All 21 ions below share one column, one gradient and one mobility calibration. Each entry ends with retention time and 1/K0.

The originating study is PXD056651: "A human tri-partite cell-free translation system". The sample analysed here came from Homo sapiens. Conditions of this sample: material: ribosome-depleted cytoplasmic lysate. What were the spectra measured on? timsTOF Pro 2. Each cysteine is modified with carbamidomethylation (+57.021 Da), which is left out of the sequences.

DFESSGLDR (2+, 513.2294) RT 33.8 min; 1/K0 = 0.834
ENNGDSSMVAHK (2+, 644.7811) RT 9.8 min; 1/K0 = 0.931
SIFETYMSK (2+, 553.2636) RT 61.5 min; 1/K0 = 0.852
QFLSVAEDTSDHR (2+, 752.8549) RT 43.2 min; 1/K0 = 1.034
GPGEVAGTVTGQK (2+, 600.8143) RT 25.8 min; 1/K0 = 0.898
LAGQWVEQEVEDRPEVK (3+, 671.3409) RT 60.6 min; 1/K0 = 0.885
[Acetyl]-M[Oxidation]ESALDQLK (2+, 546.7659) RT 58.6 min; 1/K0 = 0.891
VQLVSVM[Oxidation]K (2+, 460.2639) RT 38.1 min; 1/K0 = 0.795
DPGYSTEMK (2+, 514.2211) RT 23.4 min; 1/K0 = 0.835
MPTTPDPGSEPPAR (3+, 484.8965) RT 18.9 min; 1/K0 = 0.774
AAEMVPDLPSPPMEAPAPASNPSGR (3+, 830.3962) RT 84.3 min; 1/K0 = 0.950
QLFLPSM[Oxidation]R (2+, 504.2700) RT 55.2 min; 1/K0 = 0.835
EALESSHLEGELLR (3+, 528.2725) RT 58.4 min; 1/K0 = 0.816
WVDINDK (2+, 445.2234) RT 37.1 min; 1/K0 = 0.767
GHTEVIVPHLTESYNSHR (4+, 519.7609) RT 41.9 min; 1/K0 = 0.791
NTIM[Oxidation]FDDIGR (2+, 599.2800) RT 57.0 min; 1/K0 = 0.883
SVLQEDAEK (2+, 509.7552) RT 20.1 min; 1/K0 = 0.844
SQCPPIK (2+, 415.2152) RT 15.6 min; 1/K0 = 0.795
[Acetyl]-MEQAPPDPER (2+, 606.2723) RT 44.5 min; 1/K0 = 0.882
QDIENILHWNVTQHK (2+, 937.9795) RT 70.8 min; 1/K0 = 1.128
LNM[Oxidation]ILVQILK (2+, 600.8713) RT 89.4 min; 1/K0 = 0.918